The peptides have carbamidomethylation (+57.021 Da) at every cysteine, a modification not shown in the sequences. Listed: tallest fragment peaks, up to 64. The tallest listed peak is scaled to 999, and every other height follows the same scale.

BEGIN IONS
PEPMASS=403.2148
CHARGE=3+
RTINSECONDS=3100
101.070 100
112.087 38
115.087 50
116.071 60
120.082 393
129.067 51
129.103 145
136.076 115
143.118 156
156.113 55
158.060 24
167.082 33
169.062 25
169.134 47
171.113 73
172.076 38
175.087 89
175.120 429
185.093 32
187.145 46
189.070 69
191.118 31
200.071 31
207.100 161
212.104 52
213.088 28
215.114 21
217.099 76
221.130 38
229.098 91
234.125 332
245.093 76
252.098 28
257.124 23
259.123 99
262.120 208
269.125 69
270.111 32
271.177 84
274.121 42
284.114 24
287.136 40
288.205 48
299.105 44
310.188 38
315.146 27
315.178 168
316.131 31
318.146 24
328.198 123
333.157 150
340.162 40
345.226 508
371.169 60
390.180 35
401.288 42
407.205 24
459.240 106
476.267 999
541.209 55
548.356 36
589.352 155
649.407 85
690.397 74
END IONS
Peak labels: 288.205 (y2 +VR[Methyl]) | 345.226 (y3 +G) | 476.267 (y4 +M) | 589.352 (y5 +L) | 690.397 (y6 +T) | 262.120 (b2 +NF) | 333.157 (b3 +A) | 390.180 (b4 +G) | 271.177 (y2-NH3) | 328.198 (y3-NH3) | 459.240 (y4-NH3) | 245.093 (b2-NH3) | 315.146 (b3-H2O) | 316.131 (b3-NH3) | 234.125 (a2) | 129.067 (internal AG) | 189.070 (internal MG) | 257.124 (internal AGQ) | 269.125 (internal GQT-H2O) | 287.136 (internal GQT) | 120.082 (imm. F)
Matches:
1) NFAGQTLMGVR[Methyl], very weak
Measured neutral mass: 1206.623 Da

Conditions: The digesting enzyme was trypsin. Instrument used: Q Exactive.